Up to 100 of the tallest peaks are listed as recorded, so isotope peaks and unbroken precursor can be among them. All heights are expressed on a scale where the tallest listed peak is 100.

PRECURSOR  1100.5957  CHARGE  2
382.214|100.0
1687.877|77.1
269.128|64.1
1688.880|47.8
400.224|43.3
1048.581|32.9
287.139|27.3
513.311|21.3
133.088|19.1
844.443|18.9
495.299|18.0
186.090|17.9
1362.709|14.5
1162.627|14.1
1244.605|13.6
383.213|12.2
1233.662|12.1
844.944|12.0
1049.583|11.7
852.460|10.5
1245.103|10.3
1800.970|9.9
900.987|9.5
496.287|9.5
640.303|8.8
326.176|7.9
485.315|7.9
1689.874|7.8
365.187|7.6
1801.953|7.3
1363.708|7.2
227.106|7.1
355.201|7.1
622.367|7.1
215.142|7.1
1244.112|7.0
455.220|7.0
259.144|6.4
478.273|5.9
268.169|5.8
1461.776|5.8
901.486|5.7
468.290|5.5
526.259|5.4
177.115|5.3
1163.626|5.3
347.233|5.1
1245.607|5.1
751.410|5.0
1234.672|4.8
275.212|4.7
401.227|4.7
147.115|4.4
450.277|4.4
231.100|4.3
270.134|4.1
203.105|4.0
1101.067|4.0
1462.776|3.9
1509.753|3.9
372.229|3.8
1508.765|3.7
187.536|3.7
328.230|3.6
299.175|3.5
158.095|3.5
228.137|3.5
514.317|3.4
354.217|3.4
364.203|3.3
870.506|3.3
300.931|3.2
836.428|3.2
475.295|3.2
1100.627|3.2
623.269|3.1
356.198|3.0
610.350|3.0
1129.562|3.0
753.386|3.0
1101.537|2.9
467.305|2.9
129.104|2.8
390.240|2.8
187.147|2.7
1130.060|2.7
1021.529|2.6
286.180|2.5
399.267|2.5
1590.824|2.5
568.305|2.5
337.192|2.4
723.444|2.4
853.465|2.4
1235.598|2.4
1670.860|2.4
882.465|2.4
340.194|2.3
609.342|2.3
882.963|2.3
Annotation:
mz,ion
129.10,y1-H2O
147.12,y1
158.10,a2
186.09,b2
187.15,TI-CO internal
203.11,TE-CO internal
215.14,TI internal
227.11,PE internal
231.10,TE internal
259.14,a3
268.17,ATI-H2O internal
269.13,b3-H2O
270.13,b3-H2O isotope
286.18,ATI internal
287.14,b3
326.18,PEV internal
328.23,TIL internal
340.19,LPE internal
347.23,y3
372.23,a4
382.21,b4-H2O
399.27,ATIL internal
400.22,b4
401.23,b4 isotope
455.22,PEVE internal
475.30,y4
485.32,a5
495.30,b5-H2O
496.29,b5-NH3
513.31,b5
514.32,b5 isotope
526.26,PEVEA internal
622.37,y5
640.30,PEVEAN internal
751.41,y6
844.44,y15++
844.94,y15++ isotope
852.46,y7
853.47,y7 isotope
900.99,y16++
901.49,y16++ isotope
1021.53,b10-NH3
1048.58,y9
1049.58,y9 isotope
1162.63,y10
1163.63,y10 isotope
1233.66,y11
1234.67,y11 isotope
1362.71,y12
1363.71,y12 isotope
1461.78,y13
1462.78,y13 isotope
1590.82,y14
1670.86,y15-NH3
1687.88,y15
1688.88,y15 isotope
1689.87,y15 2nd isotope
1800.97,y16
ID: NATILPEVEANPVTEFQSIK - 0.99
PTMs: none
Molecular formula: C98H158N24O33
Mass error: +15.7 ppm
Backbone bonds with an ion: 16 of 19
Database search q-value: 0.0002
Protein match: Uncharacterized protein (CKN69_01560, A0A7Z8D0K8)
Location: 71-90
Taxon: Carnobacterium divergens
Neutral mass: 2199.177 Da
Order taken from the database: N1-A2, P12-V13, S18-I19

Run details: Sample details: material: bacterial cells; medium: meat simulation medium; time: exponential growth phase. The digesting enzyme was trypsin. For these measurements the instrument was Q Exactive HF-X and fragmentation was done by HCD.